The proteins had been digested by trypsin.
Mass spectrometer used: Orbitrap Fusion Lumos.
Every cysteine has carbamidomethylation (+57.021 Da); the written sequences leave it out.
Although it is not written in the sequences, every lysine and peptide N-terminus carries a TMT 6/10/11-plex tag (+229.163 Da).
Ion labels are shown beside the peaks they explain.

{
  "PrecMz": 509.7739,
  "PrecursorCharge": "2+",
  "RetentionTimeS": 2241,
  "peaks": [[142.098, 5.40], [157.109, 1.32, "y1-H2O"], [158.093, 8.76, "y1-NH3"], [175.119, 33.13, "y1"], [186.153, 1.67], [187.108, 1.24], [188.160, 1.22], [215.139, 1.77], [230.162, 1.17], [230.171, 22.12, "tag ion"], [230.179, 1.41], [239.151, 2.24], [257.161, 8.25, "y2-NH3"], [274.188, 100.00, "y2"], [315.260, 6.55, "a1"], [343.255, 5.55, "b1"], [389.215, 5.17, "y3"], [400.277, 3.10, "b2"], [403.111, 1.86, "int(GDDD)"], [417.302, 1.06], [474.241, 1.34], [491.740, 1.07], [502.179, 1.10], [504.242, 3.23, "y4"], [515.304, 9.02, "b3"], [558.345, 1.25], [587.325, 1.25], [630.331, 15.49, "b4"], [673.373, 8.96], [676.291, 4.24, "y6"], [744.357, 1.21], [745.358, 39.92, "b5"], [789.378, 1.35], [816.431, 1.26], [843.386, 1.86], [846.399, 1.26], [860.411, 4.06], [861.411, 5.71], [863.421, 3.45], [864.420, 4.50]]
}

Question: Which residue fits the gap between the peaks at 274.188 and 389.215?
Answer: The gap equals 115.027 and corresponds to aspartate (D), which has a residue mass of 115.027.

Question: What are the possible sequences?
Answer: LGDDDVR
Match confidence: 99%

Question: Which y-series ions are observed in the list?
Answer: y1, y2, y3, y4 and y6.

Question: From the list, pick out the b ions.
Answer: b1, b2, b3, b4 and b5.

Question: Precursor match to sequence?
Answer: Expected m/z 509.7720; deviation +3.8 ppm.

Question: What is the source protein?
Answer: Caprin-1 (Caprin1, Q60865), residues 157 to 163.